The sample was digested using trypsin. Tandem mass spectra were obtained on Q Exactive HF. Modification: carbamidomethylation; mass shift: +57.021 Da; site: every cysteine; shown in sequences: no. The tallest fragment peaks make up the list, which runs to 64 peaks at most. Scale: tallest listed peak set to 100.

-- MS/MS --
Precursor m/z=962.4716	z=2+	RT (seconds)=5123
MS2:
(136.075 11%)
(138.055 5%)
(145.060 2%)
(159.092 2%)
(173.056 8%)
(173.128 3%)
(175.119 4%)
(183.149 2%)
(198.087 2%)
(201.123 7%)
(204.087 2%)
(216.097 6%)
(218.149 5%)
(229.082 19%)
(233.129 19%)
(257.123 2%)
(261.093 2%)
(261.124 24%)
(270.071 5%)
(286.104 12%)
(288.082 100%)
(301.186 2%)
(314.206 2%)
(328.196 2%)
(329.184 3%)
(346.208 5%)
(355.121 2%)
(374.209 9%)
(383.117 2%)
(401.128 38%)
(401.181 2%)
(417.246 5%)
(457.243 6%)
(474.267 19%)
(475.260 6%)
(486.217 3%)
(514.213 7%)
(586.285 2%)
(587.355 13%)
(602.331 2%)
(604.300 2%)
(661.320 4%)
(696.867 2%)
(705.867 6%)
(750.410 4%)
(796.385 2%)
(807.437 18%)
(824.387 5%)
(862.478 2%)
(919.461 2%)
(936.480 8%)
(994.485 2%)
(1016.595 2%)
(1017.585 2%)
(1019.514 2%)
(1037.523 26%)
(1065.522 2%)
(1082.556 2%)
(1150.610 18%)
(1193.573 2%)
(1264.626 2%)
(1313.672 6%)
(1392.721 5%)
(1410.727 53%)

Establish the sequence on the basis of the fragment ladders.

The 2+ precursor ion, m/z 962.4716, has neutral mass 1922.929 Da.

y ladder (C-terminus first), start = water + proton (19.018):
y2 218.149: +199.131 = a gap that may be A + K (this step gives no order)
y3 346.208: +128.059 = Q
y4 417.246: +71.038 = A
y5 474.267: +57.021 = G
y6 587.355: +113.088 = L/I
y7 750.410: +163.055 = Y
y8 807.437: +57.027 = G
y9 936.480: +129.043 = E
y10 1037.523: +101.043 = T
y11 1150.610: +113.087 = L/I
y12 1313.672: +163.062 = Y
y13 1410.727: +97.055 = P
The gap from the last y ion to the whole peptide (MH+) is 513.21, which corresponds to a gap (residues unknown)

b ions in order from the N-terminus, measured from a proton (1.007):
b2 229.082: +228.075 = a gap that may be M + P, or N + N (this step gives no order)
b3 286.104: +57.022 = G
b4 401.128: +115.024 = D
b5 514.213: +113.085 = L/I

Sequence with mass gaps: [gap 228.075]GDLPYLTEGYLGAQ[gap 199.131]. L = Leu or Ile.

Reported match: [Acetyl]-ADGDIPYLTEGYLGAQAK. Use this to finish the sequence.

The gap of 228.075 is [Acetyl]-AD, calculated 228.075.
The gap of 199.131 is AK, calculated 199.132.
Whole peptide: calculated 1922.926 Da, measured 1922.929.

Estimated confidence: 0.99
Fragment ions:
mz,ion
136.075,imm Y
145.060,DG-CO internal
173.056,DG internal
201.123,y2-NH3
218.149,y2
229.082,b2
233.129,PY-CO internal
257.123,GAQ internal
261.124,PY internal
286.104,b3
288.082,DGD internal
328.196,y3-H2O
329.184,y3-NH3
346.208,y3
374.209,IPY internal
383.117,b4-H2O
401.128,b4
417.246,y4
457.243,y5-NH3
474.267,y5
486.217,a5
514.213,b5
587.355,y6
604.300,PYLTE internal
661.320,PYLTEG internal
696.867,y13-H2O^2+
705.867,y13^2+
750.410,y7
807.437,y8
919.461,y9-NH3
936.480,y9
1019.514,y10-H2O
1037.523,y10
1150.610,y11
1313.672,y12
1392.721,y13-H2O
1410.727,y13